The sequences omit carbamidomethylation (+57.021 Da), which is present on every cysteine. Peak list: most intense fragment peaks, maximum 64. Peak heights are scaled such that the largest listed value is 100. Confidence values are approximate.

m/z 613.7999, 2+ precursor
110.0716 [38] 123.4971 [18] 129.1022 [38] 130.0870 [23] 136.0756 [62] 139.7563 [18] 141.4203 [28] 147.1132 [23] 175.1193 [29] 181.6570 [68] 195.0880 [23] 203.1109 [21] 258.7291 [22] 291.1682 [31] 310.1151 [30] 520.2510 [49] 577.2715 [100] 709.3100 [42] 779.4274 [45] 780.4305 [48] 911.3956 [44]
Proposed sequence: HGDHYVLNGSK
Confidence in the match: confident
PTMs: none
Mass error: +1.0 ppm
Protein: Probable acyl-CoA dehydrogenase FadE20 (fadE20, O33229)
Protein positions: 151-161
Order taken from the database: H1-G2, Y5-V6, L7-N8, G9-S10
Peak annotations: imm(Y) at 136.0756, y7+ at 780.4305, b6+ at 709.3100, y1-H2O+ at 129.1022, imm(H) at 110.0716, y3+ at 291.1682, b3+ at 310.1151, y1-NH3+ at 130.0870, b2+ at 195.0880, y1+ at 147.1132

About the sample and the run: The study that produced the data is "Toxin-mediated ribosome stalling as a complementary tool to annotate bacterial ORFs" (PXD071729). Sample species: Mycobacterium tuberculosis H37Rv. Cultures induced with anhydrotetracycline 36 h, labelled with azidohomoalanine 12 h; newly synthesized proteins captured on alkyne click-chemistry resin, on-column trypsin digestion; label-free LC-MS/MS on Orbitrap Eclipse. Enzymatic digestion was performed using trypsin. Spectrometer: Orbitrap Eclipse.